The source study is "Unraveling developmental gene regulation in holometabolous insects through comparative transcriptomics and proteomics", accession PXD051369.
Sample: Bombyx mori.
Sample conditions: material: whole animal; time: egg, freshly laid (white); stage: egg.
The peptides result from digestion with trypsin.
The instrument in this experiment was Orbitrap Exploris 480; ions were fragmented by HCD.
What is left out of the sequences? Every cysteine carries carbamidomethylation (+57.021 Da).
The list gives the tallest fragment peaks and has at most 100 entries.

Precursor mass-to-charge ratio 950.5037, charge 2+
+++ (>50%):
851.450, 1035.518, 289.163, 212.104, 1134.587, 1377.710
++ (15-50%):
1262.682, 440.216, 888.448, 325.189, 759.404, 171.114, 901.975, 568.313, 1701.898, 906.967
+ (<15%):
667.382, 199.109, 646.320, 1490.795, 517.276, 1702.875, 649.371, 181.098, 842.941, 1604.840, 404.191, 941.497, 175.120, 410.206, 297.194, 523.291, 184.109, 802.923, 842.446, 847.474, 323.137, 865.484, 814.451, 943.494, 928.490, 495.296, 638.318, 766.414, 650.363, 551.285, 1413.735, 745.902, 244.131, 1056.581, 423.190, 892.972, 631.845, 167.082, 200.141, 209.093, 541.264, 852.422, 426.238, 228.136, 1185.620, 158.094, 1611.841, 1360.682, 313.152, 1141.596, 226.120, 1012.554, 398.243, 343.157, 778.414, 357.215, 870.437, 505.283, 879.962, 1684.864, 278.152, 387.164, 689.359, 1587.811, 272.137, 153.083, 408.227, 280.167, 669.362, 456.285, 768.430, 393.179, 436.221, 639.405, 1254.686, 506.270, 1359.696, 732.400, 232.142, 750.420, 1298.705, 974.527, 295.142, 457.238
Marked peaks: 851.450 is y15^2, 1035.518 is y9, 289.163 is y3, 212.104 is int PN, 1134.587 is y10, 1377.710 is y12, 1262.682 is y11, 440.216 is int PNID, 888.448 is y8, 325.189 is int PNI, 759.404 is y7, 171.114 is a2, 901.975 is y16^2, 568.313 is int PNIDK, 1701.898 is y15, 667.382 is int PNIDKV, 199.109 is b2, 646.320 is y6, 1490.795 is y13, 517.276 is y5, 181.098 is b2-H2O, 842.941 is y15-NH3^2, 1604.840 is y14, 404.191 is y4, 941.497 is p-H2O^2, 175.120 is y1, 410.206 is b4, 523.291 is b5, 184.109 is int PN-CO, 802.923 is y14^2, 842.446 is y15-H2O^2, 847.474 is b8-H2O, 865.484 is b8, 495.296 is a5, 638.318 is b6, 766.414 is b7, 745.902 is y13^2, 244.131 is int DK, 892.972 is y16-H2O^2, 631.845 is y11^2, 200.141 is int NI-CO, 426.238 is int TPNI, 228.136 is int NI, 158.094 is y1-NH3, 1611.841 is b14, 1360.682 is y12-NH3, 313.152 is int TPN, 1141.596 is b10, 1012.554 is b9, 357.215 is int IDK, 870.437 is y8-H2O, 505.283 is b5-H2O, 1684.864 is y15-NH3, 278.152 is b3-H2O, 387.164 is y4-NH3, 689.359 is y12^2, 1587.811 is y14-NH3, 272.137 is y3-NH3, 456.285 is int IDKV, 393.179 is b4-NH3, 1254.686 is b11, 506.270 is b5-NH3, 1359.696 is y12-H2O, 232.142 is y2, 295.142 is int TPN-H2O
Proposed sequence: PTPNIDKVFEIEIDGGR
How sure: secure, 99%
Mods: none
Chemical formula: C84H134N22O28
Error: +10.0 ppm
Share of listed intensity explained: 87%
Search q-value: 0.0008
Observed mass: 1898.993 Da
Residues whose order the peaks leave open: none